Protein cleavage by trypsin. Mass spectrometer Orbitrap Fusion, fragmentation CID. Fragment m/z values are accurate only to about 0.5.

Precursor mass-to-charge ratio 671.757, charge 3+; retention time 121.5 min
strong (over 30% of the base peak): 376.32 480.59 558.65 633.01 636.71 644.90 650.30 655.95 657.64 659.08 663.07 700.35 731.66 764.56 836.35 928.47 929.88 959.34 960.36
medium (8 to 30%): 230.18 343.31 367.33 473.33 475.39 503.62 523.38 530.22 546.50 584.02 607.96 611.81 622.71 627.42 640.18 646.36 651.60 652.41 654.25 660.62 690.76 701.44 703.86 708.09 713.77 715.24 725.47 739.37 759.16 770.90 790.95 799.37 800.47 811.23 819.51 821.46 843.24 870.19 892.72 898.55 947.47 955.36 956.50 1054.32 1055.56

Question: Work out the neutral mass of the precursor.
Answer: (m/z − 1.00728) × 3 = 2012.249 Da.

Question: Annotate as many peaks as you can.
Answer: 376.32 -> y_1 +K[+229.1629] | 367.33 -> y_2^2 +K[+229.1629] | 959.34 -> y_4 +PE | 558.65 -> y_6^2 +GV | 607.96 -> y_7^2 +V | 657.64 -> y_8^2 +V | 836.35 -> y_11^2 +LED | 343.31 -> b_1 +[+229.1629]-I | 700.35 -> b_4 +LED | 799.37 -> b_5 +V | 898.55 -> b_6 +V | 955.36 -> b_7 +G | 819.51 -> b_11^2 | 701.44 -> b_4 isotope | 800.47 -> b_5 isotope | 960.36 -> y_4 isotope

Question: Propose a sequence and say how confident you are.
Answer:
  [+229.1629]-ILEDVVGVPEK[+229.1629]K[+229.1629], 99%

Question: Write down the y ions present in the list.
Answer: y1, y2, y4, y6, y7, y8 and y11.

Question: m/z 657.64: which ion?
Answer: That's y_8^2 at m/z 657.64, in other words the last 8 residues (VVGVPEKK), charge 2+.

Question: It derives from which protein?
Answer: Targeting protein for Xklp2 (TPX2, Q9ULW0), residues 466 to 477.